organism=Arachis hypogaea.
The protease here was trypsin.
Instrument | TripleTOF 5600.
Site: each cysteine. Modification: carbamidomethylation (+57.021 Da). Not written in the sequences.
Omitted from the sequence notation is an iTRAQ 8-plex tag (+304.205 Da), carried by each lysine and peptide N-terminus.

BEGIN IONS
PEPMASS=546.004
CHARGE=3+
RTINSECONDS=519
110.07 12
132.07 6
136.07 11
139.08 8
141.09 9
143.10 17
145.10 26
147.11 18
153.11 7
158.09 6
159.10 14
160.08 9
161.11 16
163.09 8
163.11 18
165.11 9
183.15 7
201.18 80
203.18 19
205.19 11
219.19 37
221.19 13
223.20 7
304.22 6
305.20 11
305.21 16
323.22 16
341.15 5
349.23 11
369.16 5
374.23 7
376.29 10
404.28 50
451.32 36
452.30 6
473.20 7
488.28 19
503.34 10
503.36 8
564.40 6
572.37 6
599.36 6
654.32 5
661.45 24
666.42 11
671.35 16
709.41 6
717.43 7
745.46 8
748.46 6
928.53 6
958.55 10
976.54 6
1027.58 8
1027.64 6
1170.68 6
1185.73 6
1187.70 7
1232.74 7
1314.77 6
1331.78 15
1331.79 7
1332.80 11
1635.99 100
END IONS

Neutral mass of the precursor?
First m/z − 1.00728, then × 3: 1634.990 Da.

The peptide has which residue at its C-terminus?
Lysine (K).

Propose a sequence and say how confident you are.
VVSNRDPLK [very strong, 99%]

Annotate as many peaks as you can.
1635.99 parent+
404.28 b1+
451.32 y1+
661.45 y3+
488.28 b6++
305.21 cleaved tag
376.29 a1+
572.37 b3-H2O+
564.40 y2+

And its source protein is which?
Glyceraldehyde-3-phosphate dehydrogenase (Ahy_A07g034900, A0A445CD15), residues 160 to 168 (shared; other genes: 3).

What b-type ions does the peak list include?
b1 and b6.

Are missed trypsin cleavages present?
1 left uncut: after R5.

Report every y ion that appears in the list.
y1, y2 and y3.